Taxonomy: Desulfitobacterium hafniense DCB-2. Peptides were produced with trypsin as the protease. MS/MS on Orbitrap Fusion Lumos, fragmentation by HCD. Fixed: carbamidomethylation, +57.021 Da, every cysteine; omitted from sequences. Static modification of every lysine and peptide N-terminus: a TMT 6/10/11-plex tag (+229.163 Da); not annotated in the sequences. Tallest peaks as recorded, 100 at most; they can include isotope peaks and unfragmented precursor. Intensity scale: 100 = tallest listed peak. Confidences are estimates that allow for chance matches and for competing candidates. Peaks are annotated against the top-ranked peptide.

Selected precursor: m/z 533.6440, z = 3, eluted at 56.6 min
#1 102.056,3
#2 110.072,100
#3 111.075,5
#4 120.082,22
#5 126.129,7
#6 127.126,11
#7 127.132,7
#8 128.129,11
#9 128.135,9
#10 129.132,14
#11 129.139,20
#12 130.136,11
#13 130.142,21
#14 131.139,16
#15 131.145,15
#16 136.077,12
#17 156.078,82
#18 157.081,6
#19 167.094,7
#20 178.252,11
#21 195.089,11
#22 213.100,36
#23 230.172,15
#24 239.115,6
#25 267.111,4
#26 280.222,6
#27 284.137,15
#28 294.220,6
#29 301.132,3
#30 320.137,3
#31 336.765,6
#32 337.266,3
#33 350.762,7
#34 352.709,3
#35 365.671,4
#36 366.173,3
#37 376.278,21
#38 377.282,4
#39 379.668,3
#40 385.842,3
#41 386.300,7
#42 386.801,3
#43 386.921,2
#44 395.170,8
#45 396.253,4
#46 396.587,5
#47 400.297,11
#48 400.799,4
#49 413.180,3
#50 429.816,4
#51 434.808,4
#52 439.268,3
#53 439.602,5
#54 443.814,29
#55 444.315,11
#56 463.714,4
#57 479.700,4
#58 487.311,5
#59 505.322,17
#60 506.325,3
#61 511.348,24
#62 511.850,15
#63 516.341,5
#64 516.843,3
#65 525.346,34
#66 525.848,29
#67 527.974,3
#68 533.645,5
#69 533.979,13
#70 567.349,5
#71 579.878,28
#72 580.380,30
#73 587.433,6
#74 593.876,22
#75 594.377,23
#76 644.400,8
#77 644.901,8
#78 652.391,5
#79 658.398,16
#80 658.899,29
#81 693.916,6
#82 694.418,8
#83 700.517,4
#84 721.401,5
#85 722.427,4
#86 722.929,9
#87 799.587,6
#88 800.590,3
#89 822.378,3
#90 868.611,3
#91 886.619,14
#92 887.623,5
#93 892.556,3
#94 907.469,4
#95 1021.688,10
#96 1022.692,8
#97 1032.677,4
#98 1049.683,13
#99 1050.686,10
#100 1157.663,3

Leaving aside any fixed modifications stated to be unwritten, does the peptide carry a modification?
No, none.

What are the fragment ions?
mz,ion
156.08,y(1)
213.10,y(2)
284.14,y(3)
413.18,y(4)
587.43,b(1)
294.22,b(1)^2
700.52,b(2)
350.76,b(2)^2
799.59,b(3)
400.30,b(3)^2
886.62,b(4)
443.81,b(4)^2
1049.68,b(5)
525.35,b(5)^2
593.88,b(6)^2
658.40,b(7)^2
693.92,b(8)^2
722.43,b(9)^2
195.09,y(2)-18
395.17,y(4)-18
868.61,b(4)-18
434.81,b(4)-18^2
516.34,b(5)-18^2
1021.69,a(5)
527.97,p-17^3
533.65,p^3
239.12,internal HE-28
267.11,internal HE
301.13,internal YH
102.06,imm E
110.07,imm H
136.08,imm Y
230.17,intact tag
126.13,reporter ion
127.13,reporter ion
127.13,reporter ion
128.13,reporter ion
128.14,reporter ion
129.13,reporter ion
129.14,reporter ion
130.14,reporter ion
130.14,reporter ion
131.14,reporter ion
131.15,reporter ion
111.08,imm H iso1
157.08,y(1) iso1
400.80,b(3)^2 iso1
444.32,b(4)^2 iso1
516.84,b(5)-18^2 iso1
525.85,b(5)^2 iso1
594.38,b(6)^2 iso1
694.42,b(8)^2 iso1
800.59,b(3) iso1
887.62,b(4) iso1
1022.69,a(5) iso1
1050.69,b(5) iso1

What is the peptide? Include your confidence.
* KLVSYHEAGH: 99%

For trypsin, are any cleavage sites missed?
1 (after K1).

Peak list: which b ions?
b1, b2, b3, b4, b5, b6, b7, b8 and b9.

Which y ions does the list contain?
y1, y2, y3 and y4.